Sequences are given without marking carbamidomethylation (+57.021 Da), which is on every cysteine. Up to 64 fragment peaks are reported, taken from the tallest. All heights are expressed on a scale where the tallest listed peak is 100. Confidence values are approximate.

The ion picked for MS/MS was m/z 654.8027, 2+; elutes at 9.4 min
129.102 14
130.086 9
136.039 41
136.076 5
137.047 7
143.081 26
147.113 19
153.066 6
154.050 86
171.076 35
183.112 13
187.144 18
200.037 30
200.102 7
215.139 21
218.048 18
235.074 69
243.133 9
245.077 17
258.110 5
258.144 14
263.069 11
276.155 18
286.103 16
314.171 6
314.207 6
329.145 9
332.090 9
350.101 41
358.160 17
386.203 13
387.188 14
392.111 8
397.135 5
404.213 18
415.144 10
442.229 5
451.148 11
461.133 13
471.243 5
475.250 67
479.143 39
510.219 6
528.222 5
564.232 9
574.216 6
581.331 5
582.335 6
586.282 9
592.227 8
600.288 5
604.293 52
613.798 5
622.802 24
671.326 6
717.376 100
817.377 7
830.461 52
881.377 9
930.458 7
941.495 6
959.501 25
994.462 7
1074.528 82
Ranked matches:
1. SM(ox)DEILEAQEK 99%
Mods: oxidation on M2
Chemical formula: C53H89N13O23S
Calculated mass: 1307.5915 Da
Explained intensity: 74%
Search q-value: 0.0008
Protein: Carboxylic ester hydrolase (DDB_G0276969, Q86L18)
Observed mass: 1307.591 Da
Order taken from the database: S1-M2
Identified fragments: 129.102 -> y1-H2O, 130.086 -> y1-NH3, 147.113 -> y1, 171.076 -> b2-CH4SO, 200.102 -> int. AQ, 215.139 -> int. EI-CO, 235.074 -> b2, 243.133 -> int. EI, 245.077 -> int. DE, 258.110 -> int. QE, 258.144 -> y2-H2O, 263.069 -> int. M(ox)D, 276.155 -> y2, 286.103 -> b3-CH4SO, 314.171 -> int. LEA, 329.145 -> int. EAQ, 332.090 -> b3-H2O, 350.101 -> b3, 358.160 -> int. DEI, 386.203 -> y3-H2O, 387.188 -> y3-NH3, 392.111 -> int. M(ox)DE, 404.213 -> y3, 415.144 -> b4-CH4SO, 442.229 -> int. LEAQ, 451.148 -> a4, 461.133 -> b4-H2O, 471.243 -> int. DEIL, 475.250 -> y4, 479.143 -> b4, 564.232 -> a5, 574.216 -> b5-H2O, 586.282 -> y5-H2O, 592.227 -> b5, 604.293 -> y5, 622.802 -> p-CH4SO^2, 717.376 -> y6, 830.461 -> y7, 941.495 -> y8-H2O, 959.501 -> y8, 1074.528 -> y9

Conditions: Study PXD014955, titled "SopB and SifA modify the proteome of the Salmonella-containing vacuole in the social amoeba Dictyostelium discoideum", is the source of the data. The study covers Dictyostelium discoideum and Salmonella enterica subsp. enterica serovar Typhimurium str. 14028S. Experimental condition: fraction: gel slice 5. The peptides result from digestion with trypsin. The fragmentation method was HCD, and the measurements were made on Q Exactive.